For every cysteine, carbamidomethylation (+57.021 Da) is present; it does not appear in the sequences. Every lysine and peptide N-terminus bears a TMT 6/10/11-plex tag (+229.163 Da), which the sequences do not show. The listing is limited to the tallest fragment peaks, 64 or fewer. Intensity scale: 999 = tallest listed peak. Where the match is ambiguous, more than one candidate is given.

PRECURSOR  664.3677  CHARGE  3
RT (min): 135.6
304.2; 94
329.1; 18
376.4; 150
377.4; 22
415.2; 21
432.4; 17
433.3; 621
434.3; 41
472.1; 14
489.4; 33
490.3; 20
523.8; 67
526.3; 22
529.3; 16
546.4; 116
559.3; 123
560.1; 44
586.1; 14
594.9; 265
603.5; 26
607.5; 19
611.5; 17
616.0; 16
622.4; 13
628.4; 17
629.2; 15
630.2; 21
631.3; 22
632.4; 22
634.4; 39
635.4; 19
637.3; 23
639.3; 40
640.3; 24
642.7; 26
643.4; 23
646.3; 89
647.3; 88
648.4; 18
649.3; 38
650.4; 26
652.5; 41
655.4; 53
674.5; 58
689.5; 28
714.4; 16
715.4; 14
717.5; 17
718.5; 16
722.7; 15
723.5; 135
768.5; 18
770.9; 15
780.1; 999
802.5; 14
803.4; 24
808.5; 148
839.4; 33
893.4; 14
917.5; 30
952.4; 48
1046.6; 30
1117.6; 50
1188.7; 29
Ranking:
  M(+15.99)LIDAQEAAEQLGK, probability 0.99
Elemental formula: C80[13C]8H149N19[15N]2O28S
Monoisotopic mass: 1990.0811 Da
Error: +0.1 ppm
Matched intensity: 66%
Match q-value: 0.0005
Protein: Isoform 4 of Rap1 GTPase-GDP dissociation stimulator 1 (RAP1GDS1, P52306-4)
Protein positions: 429-442
Protein's organism: Homo sapiens
Precursor neutral mass: 1990.081 Da
Peak annotations:
- y1, 376.4
- y2, 433.3
- y2 13C, 434.3
- b7^2, 523.8
- y3, 546.4
- b8^2, 559.3
- b9^2, 594.9
- b3, 603.5
- y4, 674.5
- b11^2, 723.5
- b12^2, 780.1
- y5, 803.4
- b6, 917.5
- b7, 1046.6
- b8, 1117.6
- b9, 1188.7

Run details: This sample is of Homo sapiens origin. Sample conditions: run type: fraction series; strain: Jurkat; material: cells; health: T-cell acute lymphoblastic leukemia cell line; time: 4 hours; tmt channels: vehicle (DMSO) x3, ALV1 1 µM, ALV2 1 µM; fraction: 22. Digestion was done with trypsin. Instrument used: Orbitrap Fusion Lumos. Fragmentation used: CID. Fragments were measured at unit resolution, so match them within 0.5 m/z.